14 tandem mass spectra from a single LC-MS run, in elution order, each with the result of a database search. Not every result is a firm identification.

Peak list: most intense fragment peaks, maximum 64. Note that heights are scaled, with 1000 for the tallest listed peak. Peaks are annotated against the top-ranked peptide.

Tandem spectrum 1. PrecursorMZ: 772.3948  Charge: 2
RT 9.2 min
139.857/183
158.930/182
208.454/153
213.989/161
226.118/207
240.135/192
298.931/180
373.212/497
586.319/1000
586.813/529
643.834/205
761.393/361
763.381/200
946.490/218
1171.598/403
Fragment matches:
m/z 373.212: y3 +PEK
m/z 761.393: y6 +PYQ
m/z 946.490: y8 +GK
m/z 1171.598: y10 +PQ
m/z 586.319: y10²⁺
m/z 643.834: y11²⁺ +D
m/z 240.135: b3-H2O
m/z 763.381: prec-H2O²⁺
Potential peptides:
1. ASVDPQGKPYQPEK - 90%
Share of listed intensity explained: 66% | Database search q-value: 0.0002 | Protein: Formate dehydrogenase-N subunit alpha (fdnG, A0A4P6HN14)

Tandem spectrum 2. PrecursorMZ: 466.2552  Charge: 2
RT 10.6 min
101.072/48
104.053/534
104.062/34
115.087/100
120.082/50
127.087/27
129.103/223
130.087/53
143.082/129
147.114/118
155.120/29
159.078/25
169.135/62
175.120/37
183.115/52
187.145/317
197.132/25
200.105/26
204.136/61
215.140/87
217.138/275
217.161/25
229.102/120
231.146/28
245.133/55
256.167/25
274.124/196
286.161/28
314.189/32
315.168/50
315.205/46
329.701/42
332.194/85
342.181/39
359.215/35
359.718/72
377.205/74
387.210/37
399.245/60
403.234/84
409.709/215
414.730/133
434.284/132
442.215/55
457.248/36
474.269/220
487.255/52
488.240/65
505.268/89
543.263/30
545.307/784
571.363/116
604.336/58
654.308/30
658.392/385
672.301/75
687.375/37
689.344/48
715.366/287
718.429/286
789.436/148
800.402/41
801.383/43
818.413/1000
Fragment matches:
m/z 147.114: y1 +K
m/z 204.136: y2 +G
m/z 332.194: y3 +Q
m/z 403.234: y4 +A
m/z 474.269: y5 +A
m/z 545.307: y6 +A
m/z 658.392: y7 +I
m/z 329.701: y7²⁺
m/z 789.436: y8 +M
m/z 143.082: b2 +AA
m/z 274.124: b3 +M
m/z 387.210: b4 +I
m/z 129.103: y1-H2O
m/z 130.087: y1-NH3
m/z 315.168: y3-NH3
m/z 115.087: a2
m/z 359.215: a4
m/z 457.248: prec-H2O²⁺
m/z 256.167: int. IAA
m/z 342.181: int. AAAQ
m/z 101.072: Imm-Q
m/z 104.053: Imm-M
Potential peptides:
1. AAMIAAAQGK - 90%
Share of listed intensity explained: 44% | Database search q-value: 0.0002 | Protein: Toxin-antitoxin system HicB family antitoxin (C3Y92_11410, A0A4P6HME8)

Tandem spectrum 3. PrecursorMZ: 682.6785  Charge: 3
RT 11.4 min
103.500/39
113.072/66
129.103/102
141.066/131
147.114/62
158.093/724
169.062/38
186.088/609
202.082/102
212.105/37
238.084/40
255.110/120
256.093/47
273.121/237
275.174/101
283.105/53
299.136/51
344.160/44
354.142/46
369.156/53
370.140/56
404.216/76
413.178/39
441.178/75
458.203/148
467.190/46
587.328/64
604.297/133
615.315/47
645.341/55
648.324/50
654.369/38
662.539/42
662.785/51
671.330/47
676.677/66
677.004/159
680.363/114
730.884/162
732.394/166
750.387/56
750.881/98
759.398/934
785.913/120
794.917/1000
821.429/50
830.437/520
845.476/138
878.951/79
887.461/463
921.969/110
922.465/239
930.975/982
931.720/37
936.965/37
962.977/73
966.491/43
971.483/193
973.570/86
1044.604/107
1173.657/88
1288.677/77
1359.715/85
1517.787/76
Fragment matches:
m/z 147.114: y1 +K
m/z 275.174: y3 +GA
m/z 404.216: y4 +E
m/z 604.297: y6 +AE
m/z 732.394: y7 +K
m/z 845.476: y8 +I
m/z 973.570: y9 +K
m/z 1044.604: y10 +A
m/z 1173.657: y11 +E
m/z 587.328: y11²⁺
m/z 1288.677: y12 +D
m/z 1359.715: y13 +A
m/z 680.363: y13²⁺
m/z 730.884: y14²⁺ +T
m/z 1517.787: y15 +G
m/z 759.398: y15²⁺
m/z 794.917: y16²⁺ +A
m/z 830.437: y17²⁺ +A
m/z 887.461: y18²⁺ +N
m/z 930.975: y19²⁺ +S
m/z 966.491: y20²⁺ +A
m/z 186.088: b2 +NA
m/z 273.121: b3 +S
m/z 458.203: b5 +NA
m/z 129.103: y1-H2O
m/z 750.387: y15-H2O²⁺
m/z 750.881: y15-NH3²⁺
m/z 785.913: y16-H2O²⁺
m/z 821.429: y17-H2O²⁺
m/z 878.951: y18-NH3²⁺
m/z 921.969: y19-H2O²⁺
m/z 922.465: y19-NH3²⁺
m/z 169.062: b2-NH3
m/z 255.110: b3-H2O
m/z 256.093: b3-NH3
m/z 369.156: b4-H2O
m/z 370.140: b4-NH3
m/z 441.178: b5-NH3
m/z 158.093: a2
m/z 676.677: prec-H2O³⁺
m/z 677.004: prec-NH3³⁺
m/z 202.082: int. SN
m/z 344.160: int. ASNA
Potential peptides:
1. NASNAAGTADEAKIKAEEGAK - 99%
Share of listed intensity explained: 88% | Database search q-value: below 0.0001 | Protein: Chemotaxis protein (C3Y92_15715, A0A4P6HT41)

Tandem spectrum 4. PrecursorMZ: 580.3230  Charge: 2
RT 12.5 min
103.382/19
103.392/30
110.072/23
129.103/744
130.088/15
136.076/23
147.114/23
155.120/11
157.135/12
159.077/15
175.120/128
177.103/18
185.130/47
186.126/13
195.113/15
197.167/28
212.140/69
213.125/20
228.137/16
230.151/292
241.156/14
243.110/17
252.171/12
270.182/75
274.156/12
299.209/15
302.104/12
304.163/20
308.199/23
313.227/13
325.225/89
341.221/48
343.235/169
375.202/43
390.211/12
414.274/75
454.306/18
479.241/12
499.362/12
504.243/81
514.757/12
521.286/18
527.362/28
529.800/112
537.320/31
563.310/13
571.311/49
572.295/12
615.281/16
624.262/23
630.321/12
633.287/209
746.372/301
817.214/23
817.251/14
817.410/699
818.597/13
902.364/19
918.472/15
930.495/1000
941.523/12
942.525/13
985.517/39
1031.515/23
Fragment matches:
m/z 175.120: y1 +R
m/z 304.163: y2 +E
m/z 375.202: y3 +A
m/z 504.243: y4 +E
m/z 633.287: y5 +E
m/z 746.372: y6 +I
m/z 817.410: y7 +A
m/z 930.495: y8 +L
m/z 529.800: y9²⁺ +K
m/z 230.151: b2 +TK
m/z 343.235: b3 +L
m/z 414.274: b4 +A
m/z 527.362: b5 +I
m/z 985.517: b9
m/z 615.281: y5-H2O
m/z 521.286: y9-NH3²⁺
m/z 212.140: b2-H2O
m/z 213.125: b2-NH3
m/z 325.225: b3-H2O
m/z 499.362: a5
m/z 571.311: prec-H2O²⁺
m/z 157.135: int. LA-CO
m/z 185.130: int. LA
m/z 313.227: int. KLA
Potential peptides:
1. TKLAIEEAER - 99%
Share of listed intensity explained: 70% | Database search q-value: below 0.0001 | Protein: Chaperone protein ClpB (clpB, A0A4P6HKD8)

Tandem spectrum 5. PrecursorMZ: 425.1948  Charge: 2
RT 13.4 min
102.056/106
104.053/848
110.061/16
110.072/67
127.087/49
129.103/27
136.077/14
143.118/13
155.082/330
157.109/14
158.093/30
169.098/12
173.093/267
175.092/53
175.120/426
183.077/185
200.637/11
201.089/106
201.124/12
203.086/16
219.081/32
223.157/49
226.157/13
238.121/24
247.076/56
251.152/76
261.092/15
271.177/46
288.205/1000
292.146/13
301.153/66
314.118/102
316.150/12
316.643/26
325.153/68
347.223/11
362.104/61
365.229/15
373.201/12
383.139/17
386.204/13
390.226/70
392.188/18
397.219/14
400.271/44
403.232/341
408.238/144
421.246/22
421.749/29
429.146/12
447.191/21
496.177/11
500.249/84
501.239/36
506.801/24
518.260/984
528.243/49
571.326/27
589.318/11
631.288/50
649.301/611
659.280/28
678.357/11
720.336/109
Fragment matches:
m/z 175.120: y1 +R
m/z 288.205: y2 +L
m/z 403.232: y3 +D
m/z 518.260: y4 +D
m/z 649.301: y5 +M
m/z 325.153: y5²⁺
m/z 720.336: y6 +A
m/z 201.089: b2 +EA
m/z 157.109: y1-H2O
m/z 158.093: y1-NH3
m/z 271.177: y2-NH3
m/z 386.204: y3-NH3
m/z 500.249: y4-H2O
m/z 631.288: y5-H2O
m/z 316.150: y5-H2O²⁺
m/z 316.643: y5-NH3²⁺
m/z 183.077: b2-H2O
m/z 314.118: b3-H2O
m/z 429.146: b4-H2O
m/z 102.056: a1
m/z 173.093: a2
m/z 175.092: int. AM-CO
m/z 203.086: int. AM
m/z 219.081: int. MD-CO
m/z 247.076: int. MD
m/z 362.104: int. MDD
m/z 104.053: Imm-M
Potential peptides:
1. EAMDDLR - 99%
Share of listed intensity explained: 80% | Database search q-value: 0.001 | Protein: Alanine--tRNA ligase (alaS, A0A4P6HHZ8)

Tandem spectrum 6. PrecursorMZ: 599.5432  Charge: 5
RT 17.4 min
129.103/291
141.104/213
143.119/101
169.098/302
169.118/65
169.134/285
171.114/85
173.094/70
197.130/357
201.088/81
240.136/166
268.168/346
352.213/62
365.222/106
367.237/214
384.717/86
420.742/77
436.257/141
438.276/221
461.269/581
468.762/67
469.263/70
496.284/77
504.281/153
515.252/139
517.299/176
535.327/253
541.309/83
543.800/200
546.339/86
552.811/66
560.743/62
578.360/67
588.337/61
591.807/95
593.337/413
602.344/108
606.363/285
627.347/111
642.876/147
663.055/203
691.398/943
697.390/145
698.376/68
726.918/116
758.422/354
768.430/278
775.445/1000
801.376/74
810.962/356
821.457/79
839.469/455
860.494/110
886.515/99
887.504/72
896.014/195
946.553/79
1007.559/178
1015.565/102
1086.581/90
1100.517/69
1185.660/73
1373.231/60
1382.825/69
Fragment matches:
m/z 546.339: y5
m/z 758.422: y7 +PD
m/z 886.515: y8 +K
m/z 1015.565: y9 +E
m/z 543.800: y10²⁺ +A
m/z 1185.660: y11 +V
m/z 593.337: y11²⁺
m/z 642.876: y12²⁺ +V
m/z 691.398: y13²⁺ +P
m/z 461.269: y13³⁺
m/z 726.918: y14²⁺ +A
m/z 775.445: y15²⁺ +P
m/z 517.299: y15³⁺
m/z 810.962: y16²⁺ +A
m/z 860.494: y17²⁺ +V
m/z 896.014: y18²⁺ +A
m/z 663.055: y20³⁺ +PV
m/z 201.088: b2 +AE
m/z 697.390: b7
m/z 768.430: b8 +A
m/z 384.717: b8²⁺
m/z 839.469: b9 +A
m/z 468.762: b10²⁺ +P
m/z 1007.559: b11 +A
m/z 504.281: b11²⁺
m/z 552.811: b12²⁺ +P
m/z 602.344: b13²⁺ +V
m/z 129.103: y1-H2O
m/z 887.504: y18-NH3²⁺
m/z 821.457: b9-H2O
m/z 173.094: a2
m/z 141.104: int. PA-CO
m/z 143.119: int. AV-CO
m/z 169.098: int. PA
m/z 169.134: int. PV-CO
m/z 171.114: int. AV
m/z 197.130: int. PV
m/z 240.136: int. AAP
m/z 268.168: int. PAV
m/z 365.222: int. PAPV
m/z 367.237: int. PVAV
m/z 436.257: int. PAPVA
m/z 438.276: int. PVAVA
m/z 535.327: int. PAPVAV
m/z 469.263: b10²⁺+i
Potential peptides:
1. AETKPAVAAPAPVAVAPAPVVAEKPDATARK - 99%
Share of listed intensity explained: 86% | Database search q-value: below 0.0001 | Protein: Peptidoglycan-binding protein (C3Y92_01595, A0A4P6HG23)

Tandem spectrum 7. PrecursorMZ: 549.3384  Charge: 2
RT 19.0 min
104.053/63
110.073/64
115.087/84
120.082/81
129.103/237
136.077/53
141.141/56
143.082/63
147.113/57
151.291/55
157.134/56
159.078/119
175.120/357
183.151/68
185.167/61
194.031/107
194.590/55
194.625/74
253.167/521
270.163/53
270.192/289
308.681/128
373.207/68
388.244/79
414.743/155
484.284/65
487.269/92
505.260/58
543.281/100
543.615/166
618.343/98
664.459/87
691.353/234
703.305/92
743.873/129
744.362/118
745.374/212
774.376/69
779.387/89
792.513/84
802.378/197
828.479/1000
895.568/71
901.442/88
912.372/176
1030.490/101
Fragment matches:
m/z 175.120: y1 +R
m/z 505.260: y4 +AQM
m/z 618.343: y5 +L
m/z 828.479: y7 +PI
m/z 414.743: y7²⁺
m/z 270.192: b2 +LR
m/z 664.459: b6
m/z 792.513: b7 +Q
m/z 484.284: y8-NH3²⁺
m/z 253.167: b2-NH3
m/z 388.244: b7-NH3²⁺
m/z 104.053: Imm-M
Potential peptides:
1. LRPILAQMR - 99%
Share of listed intensity explained: 45% | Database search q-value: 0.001 | Protein: Uncharacterized protein (C3Y92_20435, A0A4V0YRF7)

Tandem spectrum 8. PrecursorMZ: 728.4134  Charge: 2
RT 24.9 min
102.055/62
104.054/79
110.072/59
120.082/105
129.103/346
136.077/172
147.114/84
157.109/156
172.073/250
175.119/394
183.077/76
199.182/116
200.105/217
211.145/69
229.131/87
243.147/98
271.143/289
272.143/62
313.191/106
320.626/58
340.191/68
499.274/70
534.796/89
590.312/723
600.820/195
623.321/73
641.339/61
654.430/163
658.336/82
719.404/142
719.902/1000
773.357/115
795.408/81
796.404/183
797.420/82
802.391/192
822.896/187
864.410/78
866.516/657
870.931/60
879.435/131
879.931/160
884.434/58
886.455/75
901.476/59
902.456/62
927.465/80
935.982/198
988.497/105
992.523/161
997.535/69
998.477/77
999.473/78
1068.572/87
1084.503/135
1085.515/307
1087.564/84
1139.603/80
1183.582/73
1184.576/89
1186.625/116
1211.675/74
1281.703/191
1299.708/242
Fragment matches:
m/z 175.119: y1 +R
m/z 590.312: y6
m/z 802.391: y8 +PD
m/z 988.497: y10 +SV
m/z 1087.564: y11 +V
m/z 1186.625: y12 +V
m/z 1299.708: y13 +L
m/z 654.430: b6
m/z 866.516: b8 +PD
m/z 997.535: b9 +M
m/z 499.274: b9²⁺
m/z 1068.572: b10 +A
m/z 534.796: b10²⁺
m/z 1139.603: b11 +A
m/z 1281.703: b13 +AA
m/z 157.109: y1-H2O
m/z 229.131: y2-NH3
m/z 884.434: y9-NH3
m/z 719.404: prec-H2O²⁺
m/z 719.902: prec-NH3²⁺
m/z 104.054: Imm-M
Potential peptides:
1. RLVVSVPDMAAAAR - 99%
Share of listed intensity explained: 48% | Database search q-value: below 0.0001 | Protein: Glycine--tRNA ligase beta subunit (glyS, A0A4P6HJZ1)

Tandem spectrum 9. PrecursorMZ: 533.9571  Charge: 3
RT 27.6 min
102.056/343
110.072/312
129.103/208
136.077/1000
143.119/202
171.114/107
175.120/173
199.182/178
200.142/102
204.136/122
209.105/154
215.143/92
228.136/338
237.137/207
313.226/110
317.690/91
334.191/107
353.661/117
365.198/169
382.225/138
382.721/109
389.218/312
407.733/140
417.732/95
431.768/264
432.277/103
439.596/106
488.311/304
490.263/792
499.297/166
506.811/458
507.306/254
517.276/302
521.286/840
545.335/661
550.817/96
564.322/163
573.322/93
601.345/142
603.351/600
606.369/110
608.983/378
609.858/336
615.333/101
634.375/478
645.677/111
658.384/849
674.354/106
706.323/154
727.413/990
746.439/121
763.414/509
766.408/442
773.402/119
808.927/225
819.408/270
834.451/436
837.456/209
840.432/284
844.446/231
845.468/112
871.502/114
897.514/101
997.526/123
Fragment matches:
m/z 204.136: y2 +GK
m/z 389.218: y4 +GQ
m/z 490.263: y5 +T
m/z 603.351: y6 +L
m/z 766.408: y7 +Y
m/z 837.456: y8 +A
m/z 237.137: b2 +HV
m/z 365.198: b4 +GA
m/z 521.286: b6 +VG
m/z 634.375: b7 +L
m/z 317.690: b7²⁺
m/z 763.414: b8 +E
m/z 834.451: b9 +A
m/z 417.732: b9²⁺
m/z 997.526: b10 +Y
m/z 129.103: y1-H2O
m/z 228.136: int. VGA
m/z 102.056: Imm-E
m/z 110.072: Imm-H
m/z 136.077: Imm-Y
Potential peptides:
1. HVGAVGLEAYLTGQGK - 99%
Share of listed intensity explained: 44% | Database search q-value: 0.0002 | Protein: Cytochrome C (C3Y92_04105, A0A4P6HHI8)

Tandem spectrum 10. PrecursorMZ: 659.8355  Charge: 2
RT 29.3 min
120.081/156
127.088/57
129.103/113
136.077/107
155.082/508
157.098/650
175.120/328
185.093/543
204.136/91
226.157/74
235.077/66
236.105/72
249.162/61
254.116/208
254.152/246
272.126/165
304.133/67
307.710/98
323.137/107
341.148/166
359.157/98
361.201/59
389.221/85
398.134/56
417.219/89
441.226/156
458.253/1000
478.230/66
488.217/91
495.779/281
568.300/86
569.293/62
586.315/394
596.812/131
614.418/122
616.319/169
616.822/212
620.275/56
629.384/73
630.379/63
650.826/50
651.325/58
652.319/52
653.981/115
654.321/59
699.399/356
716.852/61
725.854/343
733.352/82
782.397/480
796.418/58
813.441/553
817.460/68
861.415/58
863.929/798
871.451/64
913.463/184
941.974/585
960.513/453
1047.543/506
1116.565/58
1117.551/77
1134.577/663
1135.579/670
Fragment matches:
m/z 175.120: y1 +R
m/z 361.201: y2 +W
m/z 458.253: y3 +P
m/z 586.315: y4 +Q
m/z 699.399: y5 +L
m/z 813.441: y6 +N
m/z 960.513: y7 +F
m/z 1047.543: y8 +S
m/z 1134.577: y9 +S
m/z 616.319: y10²⁺ +P
m/z 185.093: b2 +SP
m/z 272.126: b3 +S
m/z 359.157: b4 +S
m/z 620.275: b6 +FN
m/z 733.352: b7 +L
m/z 861.415: b8 +Q
m/z 441.226: y3-NH3
m/z 568.300: y4-H2O
m/z 796.418: y6-NH3
m/z 1116.565: y9-H2O
m/z 1117.551: y9-NH3
m/z 254.116: b3-H2O
m/z 341.148: b4-H2O
m/z 488.217: b5-H2O
m/z 157.098: a2
m/z 650.826: prec-H2O²⁺
m/z 651.325: prec-NH3²⁺
m/z 120.081: Imm-F
m/z 616.822: y10²⁺+i
m/z 1135.579: y9+i
Potential peptides:
1. SPSSFNLQPWR - 99%
Share of listed intensity explained: 60% | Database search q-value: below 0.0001 | Protein: Nitroreductase family protein (C3Y92_03150, A0A4P6HKA1)

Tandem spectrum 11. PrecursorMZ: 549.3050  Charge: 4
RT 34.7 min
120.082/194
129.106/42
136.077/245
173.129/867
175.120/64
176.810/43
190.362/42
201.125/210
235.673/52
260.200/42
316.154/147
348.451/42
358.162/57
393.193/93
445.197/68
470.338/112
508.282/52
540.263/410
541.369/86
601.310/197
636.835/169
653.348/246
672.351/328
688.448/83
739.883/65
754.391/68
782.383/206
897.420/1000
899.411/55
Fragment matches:
m/z 260.200: y2 +IK
m/z 470.338: y4 +PI
m/z 235.673: y4²⁺
m/z 541.369: y5 +A
m/z 688.448: y6 +F
m/z 508.282: b8²⁺
m/z 601.310: b10²⁺ +AD
m/z 636.835: b11²⁺ +A
m/z 672.351: b12²⁺ +A
m/z 120.082: Imm-F
m/z 136.077: Imm-Y
Potential peptides:
1. IFRLNFSHADAAYFAPIIK - 90%
Share of listed intensity explained: 30% | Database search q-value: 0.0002 | Protein: Pyruvate kinase (pyk, A0A4V0YR92)
Likely also present: SLDELFSMR, 2+, precursor 549.27. Ions: y1 175.120, b2 201.125, b3 316.154, y3 393.193, b4 445.197, y4 540.263, y5 653.348, y7 897.420

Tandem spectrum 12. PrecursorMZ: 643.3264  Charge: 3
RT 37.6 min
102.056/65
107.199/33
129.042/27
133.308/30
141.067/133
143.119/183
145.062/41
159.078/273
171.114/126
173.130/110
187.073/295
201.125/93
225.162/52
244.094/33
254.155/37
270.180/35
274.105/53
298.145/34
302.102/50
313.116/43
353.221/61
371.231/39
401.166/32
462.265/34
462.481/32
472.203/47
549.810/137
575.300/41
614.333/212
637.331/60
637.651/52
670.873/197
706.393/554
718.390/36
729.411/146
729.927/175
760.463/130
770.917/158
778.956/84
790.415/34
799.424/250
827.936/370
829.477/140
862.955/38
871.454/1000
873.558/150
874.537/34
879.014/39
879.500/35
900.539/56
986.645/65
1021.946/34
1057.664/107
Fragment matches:
m/z 549.810: y9²⁺
m/z 614.333: y10²⁺ +E
m/z 670.873: y11²⁺ +L
m/z 706.393: y12²⁺ +A
m/z 770.917: y13²⁺ +E
m/z 799.424: y14²⁺ +G
m/z 827.936: y15²⁺ +G
m/z 871.454: y16²⁺ +S
m/z 187.073: b2 +GE
m/z 274.105: b3 +S
m/z 790.415: y14-H2O²⁺
m/z 313.116: b4-H2O
m/z 159.078: a2
m/z 637.651: prec-NH3³⁺
m/z 143.119: int. LG-CO
m/z 145.062: int. SG
m/z 171.114: int. LG
m/z 173.130: int. SL-CO
m/z 201.125: int. SL
m/z 244.094: int. GGE
m/z 102.056: Imm-E
Potential peptides:
1. GESGGEALESLYAYLGRR - 90%
Share of listed intensity explained: 68% | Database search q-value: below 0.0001 | Protein: 4-alpha-glucanotransferase (malQ, A0A4P6HLQ4)

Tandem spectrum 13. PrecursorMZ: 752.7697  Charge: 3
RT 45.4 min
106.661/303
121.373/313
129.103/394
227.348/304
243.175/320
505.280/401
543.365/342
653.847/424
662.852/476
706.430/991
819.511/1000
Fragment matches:
m/z 543.365: y5
m/z 706.430: y6 +Y
m/z 819.511: y7 +L
m/z 505.280: b11²⁺
m/z 662.852: b14²⁺ +LDS
m/z 653.847: b14-H2O²⁺
Potential peptides:
1. KGAGHSISTLGLDSILYLVGVR - 60%

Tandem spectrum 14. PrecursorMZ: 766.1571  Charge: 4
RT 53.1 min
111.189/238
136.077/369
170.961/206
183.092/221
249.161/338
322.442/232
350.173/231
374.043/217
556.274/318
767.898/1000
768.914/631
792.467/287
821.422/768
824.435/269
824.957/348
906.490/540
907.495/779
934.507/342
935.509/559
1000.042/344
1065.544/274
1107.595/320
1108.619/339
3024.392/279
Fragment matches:
m/z 792.467: y6
m/z 1107.595: y9 +TDV
m/z 767.898: y13²⁺
m/z 824.435: y14²⁺ +L
m/z 556.274: b6
m/z 821.422: b9 +PPA
m/z 934.507: b10 +I
m/z 1065.544: b11 +M
m/z 350.173: int. SVY
m/z 136.077: Imm-Y
Potential peptides:
1. LGANEAPPAIMSVYLGEQLTDVFEQIKK - 90%
Share of listed intensity explained: 44% | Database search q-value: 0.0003 | Protein: Glutamine synthetase type III (C3Y92_15645, A0A4P6HNE3)

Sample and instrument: Conditions of this sample: material: cells; genotype: wild type; treatment: electron donor: ethanol; dose: 20 mM; medium: sulfate basal medium with cobalt and vitamin B12; time: mid-exponential phase. The peptides come from proteins digested with trypsin. Instrument = Orbitrap Exploris 480; fragmentation = HCD.